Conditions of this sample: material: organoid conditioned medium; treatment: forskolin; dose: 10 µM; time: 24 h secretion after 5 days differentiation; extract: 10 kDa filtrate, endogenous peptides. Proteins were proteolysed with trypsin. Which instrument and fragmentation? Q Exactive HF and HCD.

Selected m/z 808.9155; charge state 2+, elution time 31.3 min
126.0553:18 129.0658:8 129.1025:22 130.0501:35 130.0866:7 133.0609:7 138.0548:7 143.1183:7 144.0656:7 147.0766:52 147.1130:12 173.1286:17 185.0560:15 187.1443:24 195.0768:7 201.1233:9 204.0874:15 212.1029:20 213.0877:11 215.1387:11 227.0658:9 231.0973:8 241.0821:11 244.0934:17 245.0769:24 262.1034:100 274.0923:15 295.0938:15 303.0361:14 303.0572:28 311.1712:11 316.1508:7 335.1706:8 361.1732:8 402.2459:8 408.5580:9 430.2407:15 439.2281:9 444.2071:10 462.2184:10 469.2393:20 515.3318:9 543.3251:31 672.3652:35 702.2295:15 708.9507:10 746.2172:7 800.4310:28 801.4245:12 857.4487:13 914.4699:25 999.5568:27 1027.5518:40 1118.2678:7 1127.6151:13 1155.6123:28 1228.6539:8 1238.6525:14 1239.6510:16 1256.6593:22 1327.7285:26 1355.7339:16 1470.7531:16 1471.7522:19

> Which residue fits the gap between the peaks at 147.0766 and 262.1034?
The gap comes to 115.0268. The residue that fits is aspartate (D), residue mass 115.0269.

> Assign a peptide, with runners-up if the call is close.
SRSVIEQGGIQTVDQ
Assignment confidence: almost certain, 99%
Competing matches: none found

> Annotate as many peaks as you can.
262.1034,y2
147.0766,y1
1027.5518,b10
672.3652,b6
130.0501,y1-NH3
543.3251,b5
800.4310,b7
1155.6123,b11
999.5568,a10
1327.7285,a13
914.4699,b9
245.0769,y2-NH3
1256.6593,b12
1471.7522,b14 iso1
244.0934,y2-H2O
173.1286,int(TV-CO)
1239.6510,b12-H2O iso1
1355.7339,b13
1470.7531,b14
430.2407,b4
1238.6525,b12-H2O
1127.6151,a11
857.4487,b8
462.2184,y4
444.2071,y4-H2O
515.3318,a5
201.1233,int(TV)
129.0658,y1-H2O
361.1732,y3
402.2459,a4
316.1508,int(TVD)

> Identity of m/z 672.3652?
The signal at m/z 672.3652 is annotated b6: the first 6 residues (SRSVIE), charge 1+.

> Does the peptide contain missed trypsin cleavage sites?
The sequence shows 1: after R2.